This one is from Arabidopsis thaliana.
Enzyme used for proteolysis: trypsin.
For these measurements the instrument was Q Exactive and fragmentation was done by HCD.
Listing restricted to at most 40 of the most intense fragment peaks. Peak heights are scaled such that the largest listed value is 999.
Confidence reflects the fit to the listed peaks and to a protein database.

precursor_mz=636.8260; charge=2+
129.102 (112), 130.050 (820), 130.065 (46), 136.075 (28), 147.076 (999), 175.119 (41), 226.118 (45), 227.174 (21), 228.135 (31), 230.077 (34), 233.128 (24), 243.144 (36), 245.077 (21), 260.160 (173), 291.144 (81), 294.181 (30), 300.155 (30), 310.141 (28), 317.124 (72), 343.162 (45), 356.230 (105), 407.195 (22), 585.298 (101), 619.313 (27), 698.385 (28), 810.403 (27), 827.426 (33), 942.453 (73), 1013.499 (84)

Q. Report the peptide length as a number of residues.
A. The peptide is 11 residues long.

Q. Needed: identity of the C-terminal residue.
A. Glutamine (Q)

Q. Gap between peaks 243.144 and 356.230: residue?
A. The separation is 113.086, consistent with leucine or isoleucine (L/I) at residue mass 113.084.

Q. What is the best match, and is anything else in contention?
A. NKLNDLEDALQ - 99%

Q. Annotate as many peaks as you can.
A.
y1	147.08
y2	260.16
b2	243.14
b3	356.23
b5	585.30
b6	698.39
b7	827.43
b8	942.45
b9	1013.50
y1-NH3	130.05
b2-NH3	226.12
b7-NH3	810.40
int LN	228.14
int ND	230.08
int ED	245.08
int DAL	300.16
int LND	343.16

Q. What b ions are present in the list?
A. b2, b3, b5, b6, b7, b8 and b9.